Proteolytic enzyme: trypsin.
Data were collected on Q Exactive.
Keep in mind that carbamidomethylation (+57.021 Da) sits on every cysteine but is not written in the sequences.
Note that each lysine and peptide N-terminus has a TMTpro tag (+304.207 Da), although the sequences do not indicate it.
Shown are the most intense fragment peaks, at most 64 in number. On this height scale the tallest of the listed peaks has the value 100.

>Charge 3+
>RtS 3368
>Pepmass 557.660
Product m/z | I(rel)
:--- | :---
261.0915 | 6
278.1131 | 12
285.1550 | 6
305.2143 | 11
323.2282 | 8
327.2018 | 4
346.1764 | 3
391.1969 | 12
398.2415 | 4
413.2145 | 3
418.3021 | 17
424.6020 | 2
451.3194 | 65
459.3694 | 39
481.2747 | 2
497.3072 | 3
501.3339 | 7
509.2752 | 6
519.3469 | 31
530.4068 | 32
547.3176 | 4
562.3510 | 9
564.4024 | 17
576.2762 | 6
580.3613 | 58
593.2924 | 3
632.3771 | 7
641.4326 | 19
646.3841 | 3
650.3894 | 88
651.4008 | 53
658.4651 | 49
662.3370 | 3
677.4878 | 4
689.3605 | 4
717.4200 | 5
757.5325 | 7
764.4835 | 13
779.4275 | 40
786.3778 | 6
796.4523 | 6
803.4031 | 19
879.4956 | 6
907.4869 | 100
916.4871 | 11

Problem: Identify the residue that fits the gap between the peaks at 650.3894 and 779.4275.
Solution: They sit 129.0381 apart, and that matches glutamate (E) (residue mass 129.0426).

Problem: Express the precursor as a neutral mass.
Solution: Result 1669.958 Da; calc: (m/z − 1.00728) × 3.

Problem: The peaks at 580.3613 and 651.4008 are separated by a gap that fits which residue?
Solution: It works out to 71.0395, which fits alanine (A) (residue mass 71.0371).

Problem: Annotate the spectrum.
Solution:
451.3194	y1
580.3613	y2
651.4008	y3
764.4835	y4
418.3021	b1
519.3469	b2
650.3894	b3
779.4275	b4
907.4869	b5
562.3510	y2-H2O
501.3339	b2-H2O
632.3771	b3-H2O
879.4956	a5
261.0915	int(ME)
305.2143	cleaved tag

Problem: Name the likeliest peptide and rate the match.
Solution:
- LTMEQIAEK 99%

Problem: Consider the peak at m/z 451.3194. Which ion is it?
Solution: It is y1 at m/z 451.3194: the last residue (K), charge 1+.

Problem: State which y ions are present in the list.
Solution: y1, y2, y3 and y4.